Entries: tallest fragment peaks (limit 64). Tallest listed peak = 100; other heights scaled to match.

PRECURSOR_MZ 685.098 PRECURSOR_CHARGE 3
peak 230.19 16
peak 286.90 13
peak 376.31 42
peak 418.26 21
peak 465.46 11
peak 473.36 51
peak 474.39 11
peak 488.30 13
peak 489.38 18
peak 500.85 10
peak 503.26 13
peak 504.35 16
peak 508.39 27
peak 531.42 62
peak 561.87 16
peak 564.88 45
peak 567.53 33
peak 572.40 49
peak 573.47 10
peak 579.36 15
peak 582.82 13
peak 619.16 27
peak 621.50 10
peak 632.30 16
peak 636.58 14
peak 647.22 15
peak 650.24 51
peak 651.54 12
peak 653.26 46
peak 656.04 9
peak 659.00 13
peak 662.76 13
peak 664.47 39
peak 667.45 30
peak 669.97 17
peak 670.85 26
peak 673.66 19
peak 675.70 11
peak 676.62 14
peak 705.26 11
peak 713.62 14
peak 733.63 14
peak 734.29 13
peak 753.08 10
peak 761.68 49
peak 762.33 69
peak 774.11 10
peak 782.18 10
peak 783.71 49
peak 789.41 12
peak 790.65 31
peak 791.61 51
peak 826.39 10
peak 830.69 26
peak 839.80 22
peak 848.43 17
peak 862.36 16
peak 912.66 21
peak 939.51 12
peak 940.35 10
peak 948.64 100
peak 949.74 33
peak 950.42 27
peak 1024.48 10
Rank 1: [TMT6plex]-GMIPPGTQLVK[TMT6plex]PK[TMT6plex], high
Elemental formula: C86[13C]12H168N19[15N]3O22S; Calculated monoisotopic mass: 2052.2738 Da; Matched intensity: 25%; Cleavages seen: 7 of 12; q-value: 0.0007; Species: Homo sapiens; Precursor neutral mass: 2052.272 Da
What each peak is: 376.31 -> y1, 418.26 -> b2, 465.46 -> y4(2+), 473.36 -> y2, 474.39 -> y2 M+1, 503.26 -> a3, 531.42 -> b3, 636.58 -> y7(2+), 713.62 -> y9(2+), 762.33 -> y10(2+), 782.18 -> b11-H2O(2+), 830.69 -> y3 or b12-H2O(2+), 839.80 -> b12(2+), 912.66 -> y4-NH3

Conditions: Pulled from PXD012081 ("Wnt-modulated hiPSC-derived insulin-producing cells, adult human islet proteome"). The sample was sourced from Homo sapiens. Sample details: run type: fraction series; material: hiPSC-derived pancreatic endocrine cells and adult pancreatic islets (mixed in TMT pool); extract: basic pH reversed-phase peptide fraction. Protease used: trypsin. Mass spectrometer Orbitrap Fusion, fragmentation CID. Fragment tolerance: 0.5 m/z.